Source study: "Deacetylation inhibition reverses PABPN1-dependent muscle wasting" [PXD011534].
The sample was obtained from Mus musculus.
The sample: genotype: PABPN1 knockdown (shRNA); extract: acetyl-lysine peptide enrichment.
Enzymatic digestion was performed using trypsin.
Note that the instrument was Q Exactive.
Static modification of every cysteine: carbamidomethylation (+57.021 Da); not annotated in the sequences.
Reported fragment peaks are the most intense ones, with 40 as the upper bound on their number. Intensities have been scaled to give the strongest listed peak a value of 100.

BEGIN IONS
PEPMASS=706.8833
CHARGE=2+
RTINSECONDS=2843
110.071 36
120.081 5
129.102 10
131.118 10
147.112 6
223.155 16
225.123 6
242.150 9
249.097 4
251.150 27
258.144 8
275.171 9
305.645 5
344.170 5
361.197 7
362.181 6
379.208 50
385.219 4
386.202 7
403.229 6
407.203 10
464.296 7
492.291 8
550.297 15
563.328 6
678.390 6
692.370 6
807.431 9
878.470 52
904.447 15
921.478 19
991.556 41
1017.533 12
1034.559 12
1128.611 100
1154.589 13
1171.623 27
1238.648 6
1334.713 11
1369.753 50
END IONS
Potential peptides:
* LQHLAEK(+43.01)FQQK (tentative)
Labelled peaks:
imm. H 110.071
imm. F 120.081
y1-H2O 129.102
y1 147.112
internal-HL-CO 223.155
b2-NH3 225.123
b2 242.150
internal-HL 251.150
y2-NH3 258.144
y2 275.171
b3-NH3 362.181
b3 379.208
y3-H2O 385.219
y3-NH3 386.202
y3 403.229
a4 464.296
b4 492.291
y4 550.297
b5 563.328
b6 692.370
y7-NH3 904.447
y7 921.478
y8-NH3 1017.533
y8 1034.559
y9-NH3 1154.589
y9 1171.623